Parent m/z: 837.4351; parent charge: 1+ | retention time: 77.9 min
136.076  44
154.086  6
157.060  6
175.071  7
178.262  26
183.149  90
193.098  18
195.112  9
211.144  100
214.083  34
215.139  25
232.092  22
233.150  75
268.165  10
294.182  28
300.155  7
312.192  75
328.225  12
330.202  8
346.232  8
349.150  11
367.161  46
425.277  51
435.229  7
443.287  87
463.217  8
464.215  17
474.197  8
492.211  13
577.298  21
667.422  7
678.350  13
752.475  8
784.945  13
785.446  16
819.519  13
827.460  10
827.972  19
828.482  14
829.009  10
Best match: SSGYPLTI, very high, 99%
Mass error: -0.2 ppm
Intensity explained: 47%
Bond coverage: 5 of 7
Stretches of unproven order: T7-I8
Peak assignments: 136.08 imm(Y); 175.07 b2; 215.14 y2-H2O; 232.09 b3; 233.15 y2; 294.18 PLT-H2O internal; 312.19 PLT internal; 328.23 y3-H2O; 346.23 y3; 425.28 y4-H2O; 443.29 y4; 464.22 a5; 474.20 b5-H2O; 492.21 b5

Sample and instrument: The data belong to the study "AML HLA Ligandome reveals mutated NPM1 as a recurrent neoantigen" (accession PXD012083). Taxon: Homo sapiens. The sample: clinical group: acute myeloid leukemia; extract: HLA-bound peptides (immunoprecipitation). Enzyme field: none; sample not digested. MS/MS fragmentation: HCD.